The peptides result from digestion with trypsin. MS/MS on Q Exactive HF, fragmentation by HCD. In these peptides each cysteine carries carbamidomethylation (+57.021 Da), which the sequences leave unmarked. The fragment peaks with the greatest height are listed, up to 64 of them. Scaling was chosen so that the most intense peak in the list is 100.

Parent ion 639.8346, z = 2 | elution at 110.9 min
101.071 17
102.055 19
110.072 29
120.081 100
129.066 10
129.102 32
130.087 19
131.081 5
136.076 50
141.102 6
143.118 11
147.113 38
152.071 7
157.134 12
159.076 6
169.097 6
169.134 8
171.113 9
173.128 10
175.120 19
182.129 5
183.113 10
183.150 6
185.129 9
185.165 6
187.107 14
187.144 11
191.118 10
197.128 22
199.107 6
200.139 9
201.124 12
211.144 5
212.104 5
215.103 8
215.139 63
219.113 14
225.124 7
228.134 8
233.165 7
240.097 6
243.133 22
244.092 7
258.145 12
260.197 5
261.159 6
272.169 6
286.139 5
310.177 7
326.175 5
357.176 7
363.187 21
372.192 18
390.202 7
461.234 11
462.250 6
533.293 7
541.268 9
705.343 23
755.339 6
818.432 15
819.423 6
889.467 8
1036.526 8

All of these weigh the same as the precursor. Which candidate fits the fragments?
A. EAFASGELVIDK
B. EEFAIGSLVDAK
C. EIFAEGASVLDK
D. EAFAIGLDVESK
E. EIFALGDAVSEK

E
b and y ions with a match: 1 for A, 1 for B, 7 for C, 3 for D and 11 for E.

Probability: 0.99
Assigned peaks: 120.081 = immonium F; 215.139 = a2; 147.113 = y1; 129.102 = y1-H2O; 705.343 = y7; 243.133 = b2; 363.187 = y3; 130.087 = y1-NH3; 102.055 = a1; 372.192 = b3-H2O; 818.432 = y8; 187.107 = internal VS; 219.113 = internal FA; 157.134 = internal AL-CO; 258.145 = y2-H2O; 143.118 = internal LG-CO; 461.234 = b4; 191.118 = internal FA-CO; 185.129 = internal AL; 171.113 = internal LG; 889.467 = y9; 1036.526 = y10; 225.124 = b2-H2O; 533.293 = y5; 233.165 = internal IF-CO; 244.092 = internal GDA; 390.202 = b3; 357.176 = internal ALGD; 169.097 = internal VS-H2O; 261.159 = internal IF; 462.250 = y4; 286.139 = internal LGD